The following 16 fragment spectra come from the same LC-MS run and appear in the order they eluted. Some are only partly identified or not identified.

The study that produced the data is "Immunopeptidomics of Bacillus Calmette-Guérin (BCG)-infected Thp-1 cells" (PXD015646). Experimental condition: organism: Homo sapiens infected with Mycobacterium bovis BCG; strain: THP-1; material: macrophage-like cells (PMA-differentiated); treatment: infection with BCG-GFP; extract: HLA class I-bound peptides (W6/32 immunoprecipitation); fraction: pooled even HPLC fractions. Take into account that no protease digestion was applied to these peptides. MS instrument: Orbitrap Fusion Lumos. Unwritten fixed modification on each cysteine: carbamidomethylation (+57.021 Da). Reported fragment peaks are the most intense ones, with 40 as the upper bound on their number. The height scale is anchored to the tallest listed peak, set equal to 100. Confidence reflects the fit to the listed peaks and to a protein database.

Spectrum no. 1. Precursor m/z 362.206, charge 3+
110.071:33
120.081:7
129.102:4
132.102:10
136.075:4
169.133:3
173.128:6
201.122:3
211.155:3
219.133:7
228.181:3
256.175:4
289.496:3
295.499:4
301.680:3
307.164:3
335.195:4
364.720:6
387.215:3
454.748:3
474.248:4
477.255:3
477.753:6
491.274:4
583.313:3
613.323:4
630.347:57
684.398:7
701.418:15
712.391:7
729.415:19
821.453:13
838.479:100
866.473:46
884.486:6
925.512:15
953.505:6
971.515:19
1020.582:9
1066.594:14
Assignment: RVMSRVHSL
ID confidence: high, 99%
Formula: C45H81N17O12S
Theoretical neutral mass: 1083.5971 Da
Precursor neutral mass: 1083.596 Da
Explained peaks:
132.102 y1 +L
219.133 y2 +S
256.175 b2 +RV
387.215 b3 +M
474.248 b4 +S
630.347 b5 +R
729.415 b6 +V
866.473 b7 +H
953.505 b8 +S
477.255 b8^2+
201.122 y2-H2O
120.081 b2-NH3^2+
613.323 b5-NH3
307.164 b5-NH3^2+
712.391 b6-NH3
228.181 a2
701.418 a6
838.479 a7
925.512 a8
110.071 H immonium

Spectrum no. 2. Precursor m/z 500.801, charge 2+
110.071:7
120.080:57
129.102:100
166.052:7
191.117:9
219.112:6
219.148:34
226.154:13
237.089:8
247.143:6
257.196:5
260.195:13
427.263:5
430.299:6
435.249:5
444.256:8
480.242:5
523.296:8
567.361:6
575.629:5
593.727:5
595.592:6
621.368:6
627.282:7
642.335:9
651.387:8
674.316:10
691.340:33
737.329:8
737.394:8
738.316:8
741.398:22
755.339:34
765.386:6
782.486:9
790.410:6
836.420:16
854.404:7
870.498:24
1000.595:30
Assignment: FASKHAVKL
ID confidence: high, 99%
Formula: C47H77N13O11
Theoretical neutral mass: 999.5866 Da
Precursor neutral mass: 999.587 Da
Explained peaks:
260.195 y2 +KL
430.299 y4 +AV
567.361 y5 +H
782.486 y7 +SK
427.263 y8^2+ +A
219.112 b2 +FA
642.335 b6
741.398 b7 +V
435.249 b8^2+ +K
191.117 a2
1000.595 prec
110.071 H immonium
120.080 F immonium

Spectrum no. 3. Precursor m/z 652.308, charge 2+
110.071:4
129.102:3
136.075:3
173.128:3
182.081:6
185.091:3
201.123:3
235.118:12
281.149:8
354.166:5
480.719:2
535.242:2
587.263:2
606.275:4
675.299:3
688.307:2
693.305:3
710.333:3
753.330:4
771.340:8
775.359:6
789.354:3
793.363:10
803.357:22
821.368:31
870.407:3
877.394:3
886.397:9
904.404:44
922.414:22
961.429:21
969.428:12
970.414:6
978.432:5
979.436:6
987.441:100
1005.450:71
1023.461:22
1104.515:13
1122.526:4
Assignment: HPHYASQTTVY
ID confidence: high, 99%
Formula: C59H82N16O18
Theoretical neutral mass: 1302.5993 Da
Precursor neutral mass: 1302.601 Da
Explained peaks:
182.081 y1 +Y
281.149 y2 +V
235.118 b2 +HP
535.242 b4 +HY
606.275 b5 +A
693.305 b6 +S
821.368 b7 +Q
922.414 b8 +T
1023.461 b9 +T
1122.526 b10 +V
354.166 b3-H2O
675.299 b6-H2O
803.357 b7-H2O
904.404 b8-H2O
1005.450 b9-H2O
1104.515 b10-H2O
173.128 int. TV-CO
201.123 int. TV
110.071 H immonium
136.075 Y immonium

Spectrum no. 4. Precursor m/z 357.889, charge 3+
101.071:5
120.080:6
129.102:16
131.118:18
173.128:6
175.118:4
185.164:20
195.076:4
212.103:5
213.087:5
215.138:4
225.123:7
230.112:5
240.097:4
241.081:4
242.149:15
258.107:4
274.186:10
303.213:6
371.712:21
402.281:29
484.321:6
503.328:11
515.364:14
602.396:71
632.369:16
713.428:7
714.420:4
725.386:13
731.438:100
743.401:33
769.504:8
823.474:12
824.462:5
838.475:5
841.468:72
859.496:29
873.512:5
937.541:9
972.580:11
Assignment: VLQESIKRV
ID confidence: high, 99%
Formula: C47H86N14O14
Theoretical neutral mass: 1070.6448 Da
Precursor neutral mass: 1070.645 Da
Explained peaks:
274.186 y2 +RV
402.281 y3 +K
515.364 y4 +I
602.396 y5 +S
731.438 y6 +E
859.496 y7 +Q
972.580 y8 +L
713.428 y6-H2O
937.541 b8-NH3
185.164 a2
230.112 int. QE-CO
240.097 int. QE-H2O
242.149 int. LQ
258.107 int. QE
101.071 Q immonium

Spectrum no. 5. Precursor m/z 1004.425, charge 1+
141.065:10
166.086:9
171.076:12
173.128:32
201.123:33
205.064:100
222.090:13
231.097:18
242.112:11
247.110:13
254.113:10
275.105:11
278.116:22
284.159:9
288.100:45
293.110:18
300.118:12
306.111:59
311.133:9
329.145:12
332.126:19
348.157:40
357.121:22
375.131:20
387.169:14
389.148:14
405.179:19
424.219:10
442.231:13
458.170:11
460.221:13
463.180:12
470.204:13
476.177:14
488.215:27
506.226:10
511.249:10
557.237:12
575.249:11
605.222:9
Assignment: TVM(+15.99)GTSTEY
ID confidence: high, 99%
Formula: C41H65N9O18S
Theoretical neutral mass: 1003.4168 Da
Precursor neutral mass: 1003.418 Da
Explained peaks:
201.123 b2 +TV
348.157 b3 +M(+15.99)
405.179 b4 +G
506.226 b5 +T
284.159 b3-CH4SO
387.169 b4-H2O
442.231 b5-CH4SO
488.215 b5-H2O
575.249 b6-H2O
173.128 a2
288.100 int. M(+15.99)GT-H2O
306.111 int. M(+15.99)GT

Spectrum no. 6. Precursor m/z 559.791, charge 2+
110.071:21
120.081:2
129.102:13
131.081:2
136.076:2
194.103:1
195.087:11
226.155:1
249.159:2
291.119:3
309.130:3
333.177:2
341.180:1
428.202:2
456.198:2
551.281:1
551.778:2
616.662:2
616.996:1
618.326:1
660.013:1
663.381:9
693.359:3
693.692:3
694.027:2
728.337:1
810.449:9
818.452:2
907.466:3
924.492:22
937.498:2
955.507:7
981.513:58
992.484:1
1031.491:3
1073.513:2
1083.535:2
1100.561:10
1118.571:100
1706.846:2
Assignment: KPDDLPFSTV
ID confidence: very low, 25%
Precursor neutral mass: 1117.567 Da
Explained peaks:
663.381 y6
226.155 b2 +KP
341.180 b3 +D
551.281 prec-NH3^2+
1118.571 prec
120.081 F immonium

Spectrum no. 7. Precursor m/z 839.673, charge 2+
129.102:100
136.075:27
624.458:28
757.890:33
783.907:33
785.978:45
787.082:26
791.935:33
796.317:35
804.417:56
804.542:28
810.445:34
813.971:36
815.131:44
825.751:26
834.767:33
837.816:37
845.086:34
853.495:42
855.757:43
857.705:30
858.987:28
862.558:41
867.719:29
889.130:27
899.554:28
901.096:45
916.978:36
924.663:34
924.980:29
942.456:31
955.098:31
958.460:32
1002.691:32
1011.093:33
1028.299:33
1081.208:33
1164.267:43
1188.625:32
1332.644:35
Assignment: unassigned
Precursor neutral mass: 1677.331 Da

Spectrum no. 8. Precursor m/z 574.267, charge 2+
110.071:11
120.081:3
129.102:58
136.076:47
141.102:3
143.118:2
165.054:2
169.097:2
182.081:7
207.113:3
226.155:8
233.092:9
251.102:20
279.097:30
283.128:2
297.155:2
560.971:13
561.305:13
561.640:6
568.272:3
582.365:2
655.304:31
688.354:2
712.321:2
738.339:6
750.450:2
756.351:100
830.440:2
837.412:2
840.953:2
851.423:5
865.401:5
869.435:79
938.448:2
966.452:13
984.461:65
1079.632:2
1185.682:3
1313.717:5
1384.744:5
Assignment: YDITSRETY
ID confidence: high, 99%
Formula: C50H74N12O19
Theoretical neutral mass: 1146.5193 Da
Precursor neutral mass: 1146.519 Da
Explained peaks:
182.081 y1 +Y
283.128 y2 +T
568.272 y4 +RE
655.304 y5 +S
756.351 y6 +T
869.435 y7 +I
984.461 y8 +D
279.097 b2 +YD
865.401 b7
966.452 b8 +T
738.339 y6-H2O
851.423 y7-H2O
251.102 a2
837.412 a7
136.076 Y immonium

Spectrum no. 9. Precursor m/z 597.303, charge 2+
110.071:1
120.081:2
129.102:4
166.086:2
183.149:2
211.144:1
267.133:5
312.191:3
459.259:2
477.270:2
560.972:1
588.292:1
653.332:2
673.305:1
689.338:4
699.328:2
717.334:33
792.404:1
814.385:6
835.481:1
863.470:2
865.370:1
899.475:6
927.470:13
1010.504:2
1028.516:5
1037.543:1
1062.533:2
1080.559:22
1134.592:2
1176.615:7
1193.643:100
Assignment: M(+15.99)PRSTQPLTF
ID confidence: fairly high, 90%
Formula: C52H84N14O16S
Theoretical neutral mass: 1192.5910 Da
Precursor neutral mass: 1192.591 Da
Explained peaks:
166.086 y1 +F
267.133 y2 +T
477.270 y4 +PL
717.334 b6
814.385 b7 +P
927.470 b8 +L
1028.516 b9 +T
459.259 y4-H2O
653.332 b6-CH4SO
699.328 b6-H2O
863.470 b8-CH4SO
1010.504 b9-H2O
689.338 a6
899.475 a8
588.292 prec-H2O^2+
312.191 int. PLT
120.081 F immonium

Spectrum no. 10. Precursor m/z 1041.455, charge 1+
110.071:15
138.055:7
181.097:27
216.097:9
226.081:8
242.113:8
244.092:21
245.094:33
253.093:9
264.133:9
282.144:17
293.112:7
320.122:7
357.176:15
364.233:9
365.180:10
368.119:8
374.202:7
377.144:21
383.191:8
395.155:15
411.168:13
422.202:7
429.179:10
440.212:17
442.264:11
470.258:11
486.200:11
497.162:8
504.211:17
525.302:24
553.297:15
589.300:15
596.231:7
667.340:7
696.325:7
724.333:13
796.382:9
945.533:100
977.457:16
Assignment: M(+15.99)PTTGINEY
ID confidence: fairly high, 90%
Formula: C44H68N10O17S
Theoretical neutral mass: 1040.4485 Da
Precursor neutral mass: 1040.448 Da
Explained peaks:
696.325 y6
245.094 b2 +M(+15.99)P
504.211 b5 +TTG
293.112 y2-H2O
181.097 b2-CH4SO
282.144 b3-CH4SO
383.191 b4-CH4SO
429.179 b4-H2O
440.212 b5-CH4SO
486.200 b5-H2O
553.297 b6-CH4SO
667.340 b7-CH4SO
796.382 b8-CH4SO
977.457 prec-CH4SO

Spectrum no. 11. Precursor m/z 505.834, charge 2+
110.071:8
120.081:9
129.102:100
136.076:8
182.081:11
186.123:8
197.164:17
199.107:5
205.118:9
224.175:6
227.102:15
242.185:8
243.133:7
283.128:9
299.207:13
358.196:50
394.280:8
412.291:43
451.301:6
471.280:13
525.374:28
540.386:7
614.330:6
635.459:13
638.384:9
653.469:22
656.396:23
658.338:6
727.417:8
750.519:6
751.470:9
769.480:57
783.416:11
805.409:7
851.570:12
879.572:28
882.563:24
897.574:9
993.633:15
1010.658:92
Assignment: KLLGKLPEL
ID confidence: high, 99%
Formula: C48H87N11O12
Theoretical neutral mass: 1009.6536 Da
Precursor neutral mass: 1009.653 Da
Explained peaks:
358.196 y3 +PEL
471.280 y4 +L
656.396 y6 +GK
769.480 y7 +L
882.563 y8 +L
242.185 b2 +KL
412.291 b4 +LG
540.386 b5 +K
653.469 b6 +L
750.519 b7 +P
879.572 b8 +E
243.133 y2-H2O
638.384 y6-H2O
751.470 y7-H2O
224.175 b2-H2O
394.280 b4-H2O
635.459 b6-H2O
851.570 a8
1010.658 prec
186.123 int. GK
199.107 int. PE-CO
227.102 int. PE
299.207 int. LGK

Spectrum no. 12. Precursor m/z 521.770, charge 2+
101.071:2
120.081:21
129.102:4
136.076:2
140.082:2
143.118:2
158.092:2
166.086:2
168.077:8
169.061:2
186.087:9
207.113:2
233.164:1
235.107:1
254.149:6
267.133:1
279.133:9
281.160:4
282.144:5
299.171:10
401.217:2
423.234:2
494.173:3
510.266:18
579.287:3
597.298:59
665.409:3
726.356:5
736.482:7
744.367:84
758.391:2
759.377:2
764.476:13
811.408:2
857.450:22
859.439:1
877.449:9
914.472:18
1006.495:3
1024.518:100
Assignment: QGIFSSRTF
ID confidence: high, 99%
Formula: C47H71N13O14
Theoretical neutral mass: 1041.5243 Da
Precursor neutral mass: 1041.525 Da
Explained peaks:
166.086 y1 +F
267.133 y2 +T
423.234 y3 +R
510.266 y4 +S
597.298 y5 +S
744.367 y6 +F
857.450 y7 +I
914.472 y8 +G
186.087 b2 +QG
299.171 b3 +I
877.449 b8
579.287 y5-H2O
726.356 y6-H2O
168.077 b2-H2O
169.061 b2-NH3
281.160 b3-H2O
282.144 b3-NH3
758.391 b7-H2O
759.377 b7-NH3
859.439 b8-H2O
101.071 a1
158.092 a2
207.113 int. FS-CO
235.107 int. FS
120.081 F immonium

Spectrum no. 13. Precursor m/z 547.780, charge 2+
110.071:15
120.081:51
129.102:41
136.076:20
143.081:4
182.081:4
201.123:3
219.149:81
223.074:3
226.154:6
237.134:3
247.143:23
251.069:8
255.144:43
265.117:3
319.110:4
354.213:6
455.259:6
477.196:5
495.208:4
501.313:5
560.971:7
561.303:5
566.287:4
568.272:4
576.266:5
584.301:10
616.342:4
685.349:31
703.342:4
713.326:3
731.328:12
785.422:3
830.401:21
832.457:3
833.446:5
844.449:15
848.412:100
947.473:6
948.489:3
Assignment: FVYTETVHV
ID confidence: high, 99%
Formula: C52H75N11O15
Theoretical neutral mass: 1093.5444 Da
Precursor neutral mass: 1093.545 Da
Explained peaks:
255.144 y2 +HV
354.213 y3 +V
455.259 y4 +T
584.301 y5 +E
685.349 y6 +T
848.412 y7 +Y
947.473 y8 +V
247.143 b2 +FV
237.134 y2-H2O
566.287 y5-H2O
830.401 y7-H2O
219.149 a2
201.123 int. TV
265.117 int. YT
495.208 int. YTET
110.071 H immonium
120.081 F immonium
136.076 Y immonium

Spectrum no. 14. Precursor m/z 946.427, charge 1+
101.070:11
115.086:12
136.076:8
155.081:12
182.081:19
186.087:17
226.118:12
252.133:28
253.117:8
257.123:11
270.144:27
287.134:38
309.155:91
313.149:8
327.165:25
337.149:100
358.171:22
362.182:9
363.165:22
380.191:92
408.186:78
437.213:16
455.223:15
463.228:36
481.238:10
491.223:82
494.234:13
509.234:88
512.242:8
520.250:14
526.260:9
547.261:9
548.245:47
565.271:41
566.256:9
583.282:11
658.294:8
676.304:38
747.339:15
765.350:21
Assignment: (-17.03)-QAGPATGQAY
ID confidence: high, 99%
Formula: C41H59N11O15
Theoretical neutral mass: 945.4192 Da
Precursor neutral mass: 945.420 Da
Explained peaks:
182.081 y1 +Y
253.117 y2 +A
337.149 b4
408.186 b5 +A
509.234 b6 +T
566.256 b7 +G
765.350 b9 +QA
363.165 y3-H2O
491.223 b6-H2O
548.245 b7-H2O
676.304 b8-H2O
747.339 b9-H2O
155.081 a2
309.155 a4
380.191 a5
481.238 a6
186.087 int. GQ
226.118 int. AGP
252.133 int. PAT-H2O
257.123 int. GQA
270.144 int. PAT
287.134 int. TGQ
327.165 int. GPAT
358.171 int. ATGQ
455.223 int. PATGQ
526.260 int. PATGQA
101.070 Q immonium
136.076 Y immonium

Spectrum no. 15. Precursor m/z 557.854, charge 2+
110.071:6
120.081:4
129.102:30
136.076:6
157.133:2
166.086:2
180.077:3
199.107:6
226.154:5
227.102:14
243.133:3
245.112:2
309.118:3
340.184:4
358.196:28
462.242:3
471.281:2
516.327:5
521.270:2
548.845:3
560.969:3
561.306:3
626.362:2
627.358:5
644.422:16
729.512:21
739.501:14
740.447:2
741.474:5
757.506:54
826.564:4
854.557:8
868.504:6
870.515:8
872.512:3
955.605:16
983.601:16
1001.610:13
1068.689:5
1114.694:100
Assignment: RLFVKLPEI
ID confidence: fairly high, 95%
Not ruled out: RLVKFLPEI (very low, 5%)
Formula: C54H91N13O12
Theoretical neutral mass: 1113.6910 Da
Precursor neutral mass: 1113.693 Da
Explained peaks for the leading candidate:
358.196 y3 +PEI
471.281 y4 +L
516.327 b4
644.422 b5 +K
757.506 b6 +L
854.557 b7 +P
983.601 b8 +E
243.133 y2-H2O
340.184 y3-H2O
739.501 b6-H2O
729.512 a6
826.564 a7
955.605 a8
548.845 prec-H2O^2+
1114.694 prec
120.081 F immonium

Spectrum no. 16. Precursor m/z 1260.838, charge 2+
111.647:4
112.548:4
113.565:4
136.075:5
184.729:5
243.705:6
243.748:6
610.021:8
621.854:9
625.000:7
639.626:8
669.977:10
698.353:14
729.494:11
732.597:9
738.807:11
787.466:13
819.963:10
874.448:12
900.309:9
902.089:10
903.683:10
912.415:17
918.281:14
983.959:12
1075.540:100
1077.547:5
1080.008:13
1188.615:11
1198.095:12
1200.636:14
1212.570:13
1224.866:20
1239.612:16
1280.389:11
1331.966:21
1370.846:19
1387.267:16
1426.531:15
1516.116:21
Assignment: unidentified
Precursor neutral mass: 2519.661 Da